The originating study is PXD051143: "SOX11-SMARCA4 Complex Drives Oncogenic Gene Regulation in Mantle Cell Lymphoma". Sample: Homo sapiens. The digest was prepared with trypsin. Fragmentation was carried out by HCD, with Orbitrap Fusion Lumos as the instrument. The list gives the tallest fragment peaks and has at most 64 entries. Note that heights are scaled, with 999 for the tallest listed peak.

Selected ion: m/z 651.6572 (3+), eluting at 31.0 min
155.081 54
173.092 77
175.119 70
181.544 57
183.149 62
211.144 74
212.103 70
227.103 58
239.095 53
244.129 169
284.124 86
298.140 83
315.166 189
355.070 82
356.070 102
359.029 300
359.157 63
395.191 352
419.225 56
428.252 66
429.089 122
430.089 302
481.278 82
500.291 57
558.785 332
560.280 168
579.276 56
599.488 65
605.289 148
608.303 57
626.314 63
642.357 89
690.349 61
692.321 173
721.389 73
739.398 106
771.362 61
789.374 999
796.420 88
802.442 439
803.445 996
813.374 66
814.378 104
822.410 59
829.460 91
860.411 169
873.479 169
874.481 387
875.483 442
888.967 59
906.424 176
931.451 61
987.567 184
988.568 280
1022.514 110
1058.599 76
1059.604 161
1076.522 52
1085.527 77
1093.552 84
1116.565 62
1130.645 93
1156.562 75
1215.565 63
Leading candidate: ASAEGPLLGPEAAPSGEGAGSK (confidence 0.90)
Chemical formula: C82H133N23O32
Error: +0.5 ppm
Intensity explained: 31%
Bond coverage: 10 of 21
Protein: Protein cholesin (CHLSN, Q9BRJ6)
Taxon: Homo sapiens
Measured neutral mass: 1951.950 Da
Stretches of unproven order: A1-E4, G5-L7, P10-E11, G16-E17, G18-K22
Peak assignments: 173.092: y4-NH3^2; 212.103: b3-H2O; 284.124: int. EGP; 298.140: int. PEA; 359.157: b4; 395.191: y9^2; 419.225: y5; 579.276: y13^2; 605.289: y7; 608.303: b7-H2O; 626.314: b7; 692.321: y8; 721.389: b8-H2O; 739.398: b8; 771.362: y9-H2O; 789.374: y9; 796.420: b9; 860.411: y10; 931.451: y11; 1022.514: b11; 1093.552: b12
Probably mixed in: TAAALAPASLTSAR (2+), giving 175.119: y1; 244.129: b3; 315.166: b4; 428.252: b5; 802.442: y8; 873.479: y9